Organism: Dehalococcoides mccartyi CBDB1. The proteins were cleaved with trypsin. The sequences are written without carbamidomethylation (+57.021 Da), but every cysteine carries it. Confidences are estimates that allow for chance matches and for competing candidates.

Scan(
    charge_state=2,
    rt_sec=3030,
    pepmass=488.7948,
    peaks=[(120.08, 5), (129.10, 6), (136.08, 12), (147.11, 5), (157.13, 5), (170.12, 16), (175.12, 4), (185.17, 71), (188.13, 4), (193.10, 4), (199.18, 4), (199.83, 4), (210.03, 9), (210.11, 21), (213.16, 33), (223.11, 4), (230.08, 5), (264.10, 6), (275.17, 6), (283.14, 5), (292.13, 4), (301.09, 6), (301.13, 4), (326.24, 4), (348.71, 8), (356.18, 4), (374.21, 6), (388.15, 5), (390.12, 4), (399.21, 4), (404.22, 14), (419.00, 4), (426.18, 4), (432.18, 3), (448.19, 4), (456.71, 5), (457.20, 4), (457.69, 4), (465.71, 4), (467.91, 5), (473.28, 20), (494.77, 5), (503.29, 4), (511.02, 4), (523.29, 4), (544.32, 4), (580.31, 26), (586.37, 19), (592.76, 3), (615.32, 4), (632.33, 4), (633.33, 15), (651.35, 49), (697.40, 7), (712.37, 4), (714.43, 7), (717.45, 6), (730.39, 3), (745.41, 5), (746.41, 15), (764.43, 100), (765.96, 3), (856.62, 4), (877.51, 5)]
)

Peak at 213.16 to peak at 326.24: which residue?
With a residue mass of 113.08, leucine or isoleucine (L/I) matches the gap of 113.08.

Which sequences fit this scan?
VIIAGTFGAK
Est. probability: 99%

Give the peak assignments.
  147.11 y1 +K
  275.17 y3 +GA
  523.29 y5 +TF
  580.31 y6 +G
  651.35 y7 +A
  764.43 y8 +I
  877.51 y9 +I
  213.16 b2 +VI
  326.24 b3 +I
  129.10 y1-H2O
  633.33 y7-H2O
  746.41 y8-H2O
  185.17 a2
  120.08 imm F

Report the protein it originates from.
Iron-sulfur cluster binding protein (cbdbA659, A0A916KMA3), residues 536 to 545.